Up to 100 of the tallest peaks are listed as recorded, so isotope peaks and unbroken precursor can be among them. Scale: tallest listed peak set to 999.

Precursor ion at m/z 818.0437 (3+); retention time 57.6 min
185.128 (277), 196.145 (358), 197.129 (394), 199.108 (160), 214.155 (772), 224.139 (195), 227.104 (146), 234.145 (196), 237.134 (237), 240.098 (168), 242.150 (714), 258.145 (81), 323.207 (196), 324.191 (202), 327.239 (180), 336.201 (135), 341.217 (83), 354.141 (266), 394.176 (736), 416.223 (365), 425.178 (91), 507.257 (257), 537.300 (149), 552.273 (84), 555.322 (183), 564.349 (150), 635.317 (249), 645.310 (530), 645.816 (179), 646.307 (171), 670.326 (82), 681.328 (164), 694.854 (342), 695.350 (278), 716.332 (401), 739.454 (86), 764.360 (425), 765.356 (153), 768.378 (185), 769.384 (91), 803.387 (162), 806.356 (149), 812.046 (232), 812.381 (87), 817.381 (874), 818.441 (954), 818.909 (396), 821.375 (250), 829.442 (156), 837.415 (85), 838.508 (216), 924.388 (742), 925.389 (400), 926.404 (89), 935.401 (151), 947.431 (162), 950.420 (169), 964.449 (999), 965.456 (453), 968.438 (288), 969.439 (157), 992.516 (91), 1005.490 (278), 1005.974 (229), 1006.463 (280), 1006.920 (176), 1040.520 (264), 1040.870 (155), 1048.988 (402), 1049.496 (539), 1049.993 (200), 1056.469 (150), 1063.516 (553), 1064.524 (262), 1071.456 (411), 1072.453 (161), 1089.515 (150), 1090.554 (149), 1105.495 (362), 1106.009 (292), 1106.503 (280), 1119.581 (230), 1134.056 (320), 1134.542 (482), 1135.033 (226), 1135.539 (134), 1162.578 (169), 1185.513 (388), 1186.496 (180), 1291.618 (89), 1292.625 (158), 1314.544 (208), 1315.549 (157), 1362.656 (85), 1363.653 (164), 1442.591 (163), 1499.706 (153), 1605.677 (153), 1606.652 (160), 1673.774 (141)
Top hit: QIVVDKYYQENFC[Carbamidomethyl]EQIC[Carbamidomethyl]SK isolated at M+1
Estimated probability: 40%
Could also be: QIVVDKYYQ[Deamidated]ENFC[Carbamidomethyl]EQIC[Carbamidomethyl]SK - 30%; QIVVDKYYQEN[Deamidated]FC[Carbamidomethyl]EQIC[Carbamidomethyl]SK - 15%
Protein: Complement component C6 (C6, P13671)
Location: 49-67
Precursor neutral mass: 2451.109 Da (M+1 peak)
Marked peaks (top candidate):
234.145: y2
394.176: y3
507.257: y4
635.317: y5
764.360: y6
924.388: y7
1071.456: y8
1185.513: y9
1314.544: y10
1442.591: y11
1605.677: y12
1105.495: y17²⁺
242.150: b2
341.217: b3
555.322: b5
224.139: b2-H2O
323.207: b3-H2O
324.191: b3-NH3
537.300: b5-H2O
829.442: b7-NH3
992.516: b8-NH3
1119.581: b9-H2O
1362.656: b11-H2O
1363.653: b11-NH3
214.155: a2
812.046: p-NH3³⁺
812.381: p-NH3³⁺ isotope
925.389: y7 isotope
1072.453: y8 isotope
1315.549: y10 isotope

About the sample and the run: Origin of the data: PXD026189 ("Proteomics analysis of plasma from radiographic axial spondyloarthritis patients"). The specimen is from Homo sapiens. Protease used: trypsin. The spectra were recorded on Q Exactive HF.